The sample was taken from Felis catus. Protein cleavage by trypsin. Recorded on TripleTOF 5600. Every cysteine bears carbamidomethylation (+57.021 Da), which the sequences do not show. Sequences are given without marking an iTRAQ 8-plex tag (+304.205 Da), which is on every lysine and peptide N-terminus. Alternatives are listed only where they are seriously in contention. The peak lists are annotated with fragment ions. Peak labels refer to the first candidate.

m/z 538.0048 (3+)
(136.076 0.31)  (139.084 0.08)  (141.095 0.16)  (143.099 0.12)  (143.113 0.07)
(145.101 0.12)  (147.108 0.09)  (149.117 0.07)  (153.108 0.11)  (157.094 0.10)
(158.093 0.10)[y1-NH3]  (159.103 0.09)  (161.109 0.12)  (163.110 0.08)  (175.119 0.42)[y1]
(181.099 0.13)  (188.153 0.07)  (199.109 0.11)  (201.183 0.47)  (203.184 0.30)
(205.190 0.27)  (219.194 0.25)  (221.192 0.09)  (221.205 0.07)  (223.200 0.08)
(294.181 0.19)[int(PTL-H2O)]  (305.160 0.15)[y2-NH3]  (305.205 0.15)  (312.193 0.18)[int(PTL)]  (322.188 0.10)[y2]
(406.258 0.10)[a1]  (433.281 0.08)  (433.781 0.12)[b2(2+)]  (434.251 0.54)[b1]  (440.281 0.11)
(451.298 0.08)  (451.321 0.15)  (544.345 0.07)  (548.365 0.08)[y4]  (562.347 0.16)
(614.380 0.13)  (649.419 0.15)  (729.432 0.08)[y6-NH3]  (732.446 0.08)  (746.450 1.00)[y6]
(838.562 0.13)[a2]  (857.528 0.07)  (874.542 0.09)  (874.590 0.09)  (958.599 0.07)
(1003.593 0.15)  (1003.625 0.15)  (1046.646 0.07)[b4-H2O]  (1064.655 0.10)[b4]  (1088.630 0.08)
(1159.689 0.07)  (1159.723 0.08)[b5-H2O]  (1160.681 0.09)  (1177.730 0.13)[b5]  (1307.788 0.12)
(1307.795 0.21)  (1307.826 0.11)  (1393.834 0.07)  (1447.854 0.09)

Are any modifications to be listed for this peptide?
No modifications to list.

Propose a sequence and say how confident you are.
{"EKPTLIFR": 0.99}

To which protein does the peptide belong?
Melanoma cell adhesion molecule (MCAM, A0ABI7YS27), residues 246 to 253.

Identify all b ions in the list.
b1, b2, b4 and b5.

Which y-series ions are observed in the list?
y1, y2, y4 and y6.

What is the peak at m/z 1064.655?
The m/z 1064.655 peak is b4, meaning the first 4 residues (EKPT), charge 1+.